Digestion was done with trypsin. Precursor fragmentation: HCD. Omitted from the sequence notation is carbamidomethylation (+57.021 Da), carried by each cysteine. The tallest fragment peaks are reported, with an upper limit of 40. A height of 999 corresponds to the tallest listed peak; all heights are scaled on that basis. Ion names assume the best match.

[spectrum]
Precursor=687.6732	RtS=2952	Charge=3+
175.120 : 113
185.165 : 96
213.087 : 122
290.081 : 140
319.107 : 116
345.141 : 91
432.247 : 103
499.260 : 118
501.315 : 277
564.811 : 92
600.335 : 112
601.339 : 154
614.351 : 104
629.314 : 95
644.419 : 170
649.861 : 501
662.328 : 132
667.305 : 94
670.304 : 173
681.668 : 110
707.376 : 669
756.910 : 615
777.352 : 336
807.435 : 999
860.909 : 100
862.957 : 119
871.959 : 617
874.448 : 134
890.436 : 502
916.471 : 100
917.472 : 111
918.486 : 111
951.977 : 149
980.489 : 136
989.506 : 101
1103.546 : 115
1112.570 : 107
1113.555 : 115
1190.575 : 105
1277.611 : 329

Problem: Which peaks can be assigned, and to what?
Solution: y1 175.120, y4 501.315, y9++ 564.811, y10++ 614.351, y11++ 649.861, y12++ 707.376, y13++ 756.910, y14++ 807.435, y15++ 871.959, y16++ 951.977, y17++ 980.489, b3 319.107, y15-H2O++ 862.957, precursor-H2O+++ 681.668, internal CE 290.081

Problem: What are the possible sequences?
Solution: TGCETVDAVQERVDVQVR
ID confidence: 99%